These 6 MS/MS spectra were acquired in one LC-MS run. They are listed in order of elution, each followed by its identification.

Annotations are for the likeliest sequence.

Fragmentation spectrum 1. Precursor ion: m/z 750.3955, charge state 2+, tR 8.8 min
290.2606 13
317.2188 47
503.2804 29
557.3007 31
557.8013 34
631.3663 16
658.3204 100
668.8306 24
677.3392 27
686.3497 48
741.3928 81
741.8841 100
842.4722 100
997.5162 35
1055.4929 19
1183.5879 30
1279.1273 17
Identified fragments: y3 +GLK 317.2188, y5 +GE 503.2804, y6 +K 631.3663, y8 +PN 842.4722, y10^2 +RD 557.3007, b6 658.3204, b9 +PNK 997.5162, b11 +GE 1183.5879, b13^2 +GL 677.3392, b13-NH3^2 668.8306, parent-H2O^2 741.3928, parent-NH3^2 741.8841, y10^2 13C 557.8013
Proposed peptides:
1) LTGDRDPNKGEGLK | 90%

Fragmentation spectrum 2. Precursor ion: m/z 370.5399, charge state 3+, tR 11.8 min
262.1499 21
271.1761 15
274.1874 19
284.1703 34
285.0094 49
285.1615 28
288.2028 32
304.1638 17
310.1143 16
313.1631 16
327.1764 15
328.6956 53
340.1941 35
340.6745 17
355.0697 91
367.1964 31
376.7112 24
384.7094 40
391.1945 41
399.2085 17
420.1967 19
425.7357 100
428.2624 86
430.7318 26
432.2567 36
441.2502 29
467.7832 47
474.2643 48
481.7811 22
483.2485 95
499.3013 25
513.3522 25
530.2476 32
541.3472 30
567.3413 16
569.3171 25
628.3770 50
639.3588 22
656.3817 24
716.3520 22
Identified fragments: y2 +SR 262.1499, y4 +GL 432.2567, y5 +H 569.3171, y5^2 285.1615, y7^2 +AQ 384.7094, y8^2 +L 441.2502, y6-NH3^2 340.6745, y9-H2O^2 481.7811
Proposed peptides:
1) EVLAQHGLSR | 99%

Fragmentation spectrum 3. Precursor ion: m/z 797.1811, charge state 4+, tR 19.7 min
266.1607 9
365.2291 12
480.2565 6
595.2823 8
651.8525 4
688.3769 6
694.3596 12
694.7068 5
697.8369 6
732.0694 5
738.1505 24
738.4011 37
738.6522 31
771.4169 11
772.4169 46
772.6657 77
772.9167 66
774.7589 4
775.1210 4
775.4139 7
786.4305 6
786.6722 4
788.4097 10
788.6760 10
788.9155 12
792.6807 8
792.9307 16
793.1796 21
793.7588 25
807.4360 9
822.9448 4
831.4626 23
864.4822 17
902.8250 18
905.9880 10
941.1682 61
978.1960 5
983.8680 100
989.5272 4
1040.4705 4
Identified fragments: y13^2 651.8525, y16^2 +PAA 771.4169, y19^2 +PAT 905.9880, y22^3 +LNR 732.0694, y23^3 +Q 774.7589, y24^3 +G 793.7588, y25^3 +L 831.4626, y26^3 +V 864.4822, y27^3 +D 902.8250, y28^3 +D 941.1682, y29^3 +K 983.8680, y29^4 738.1505, b3 +VHK 365.2291, b4 +D 480.2565, b5 +D 595.2823, b6 +V 694.3596, b7 +L 807.4360, b12^2 688.3769, b14^2 +PA 772.4169, b15^2 +T 822.9448, y10-NH3 989.5272, parent-H2O^4 792.6807, parent-NH3^4 792.9307, HK internal 266.1607, y29^4 13C 738.4011, y29^4 13C2 738.6522, b14^2 13C 772.9167, parent-NH3^4 13C 793.1796
Proposed peptides:
1) VHKDDVLGQLNRPATPAAPAQPAGPRPNAAR | 90%

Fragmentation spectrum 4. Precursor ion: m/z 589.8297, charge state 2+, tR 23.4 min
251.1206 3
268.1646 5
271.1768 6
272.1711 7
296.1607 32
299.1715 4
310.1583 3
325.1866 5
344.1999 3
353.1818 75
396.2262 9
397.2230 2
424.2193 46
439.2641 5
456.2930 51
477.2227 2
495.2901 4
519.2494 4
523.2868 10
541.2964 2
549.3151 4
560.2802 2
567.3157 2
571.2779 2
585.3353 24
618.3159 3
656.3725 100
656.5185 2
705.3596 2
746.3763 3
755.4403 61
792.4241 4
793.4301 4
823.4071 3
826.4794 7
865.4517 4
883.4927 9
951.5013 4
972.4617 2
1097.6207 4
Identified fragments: y4 456.2930, y5 +E 585.3353, y6 +A 656.3725, y7 +V 755.4403, y8 +A 826.4794, y9 +G 883.4927, b3 +(-17.03)-QIA 296.1607, b4 +G 353.1818, b5 +A 424.2193, b6 +V 523.2868, y2-NH3 271.1768, y4-NH3 439.2641, b8-H2O 705.3596, a3 268.1646, a4 325.1866, a5 396.2262, a6 495.2901, AGAV internal 299.1715
Proposed peptides:
1) (-17.03)-QIAGAVAEPALR | 99%

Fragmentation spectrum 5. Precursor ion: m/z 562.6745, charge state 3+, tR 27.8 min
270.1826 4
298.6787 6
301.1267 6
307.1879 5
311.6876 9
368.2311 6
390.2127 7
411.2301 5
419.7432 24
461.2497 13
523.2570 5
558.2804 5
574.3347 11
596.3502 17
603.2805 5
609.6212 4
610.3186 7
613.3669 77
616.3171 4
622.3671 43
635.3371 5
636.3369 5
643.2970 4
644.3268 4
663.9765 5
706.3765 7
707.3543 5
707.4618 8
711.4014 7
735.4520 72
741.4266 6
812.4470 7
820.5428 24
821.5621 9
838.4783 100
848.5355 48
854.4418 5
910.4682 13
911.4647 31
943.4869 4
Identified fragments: y5 613.3669, y5^2 307.1879, y6 +Q 741.4266, y7 +P 838.4783, y7^2 419.7432, b6 622.3671, b6^2 311.6876, b7 +L 735.4520, b7^2 368.2311, b8 +L 848.5355, y7-NH3^2 411.2301, a7 707.4618, a8 820.5428
Proposed peptides:
1) RPTPVALLPQPLVER | 90%
Likely also present: GSIYHSHSFDATMTHIAGWK/4 at m/z 562.27, with y3 390.2127, y4 461.2497, y5 574.3347, y7 812.4470, y8 943.4869

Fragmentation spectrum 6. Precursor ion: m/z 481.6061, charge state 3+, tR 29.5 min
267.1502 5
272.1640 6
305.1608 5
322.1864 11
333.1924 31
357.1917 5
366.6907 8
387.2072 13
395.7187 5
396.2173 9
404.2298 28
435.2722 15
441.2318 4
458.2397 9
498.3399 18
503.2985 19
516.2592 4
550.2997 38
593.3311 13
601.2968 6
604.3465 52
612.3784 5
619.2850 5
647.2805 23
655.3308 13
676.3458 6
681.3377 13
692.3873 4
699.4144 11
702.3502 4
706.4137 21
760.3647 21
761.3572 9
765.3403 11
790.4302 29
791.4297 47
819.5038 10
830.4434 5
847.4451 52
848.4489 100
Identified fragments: y4 498.3399, y5 +N 612.3784, y6 +S 699.4144, y10^2 550.2997
Proposed peptides:
1) MVLAESISNPLLR | 90%

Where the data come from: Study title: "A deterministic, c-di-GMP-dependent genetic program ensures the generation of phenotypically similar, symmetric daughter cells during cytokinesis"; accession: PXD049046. Organism(s): Myxococcus xanthus. Recorded for this sample: material: cells; treatment: biotin 100 µM and cephalexin 35 µg/ml; time: 4 h; medium: 1% CTT liquid medium; extract: streptavidin enrichment of biotinylated proteins, on-bead tryptic digest. Protease used: trypsin. Instrument and fragmentation method: Orbitrap Exploris 480, HCD.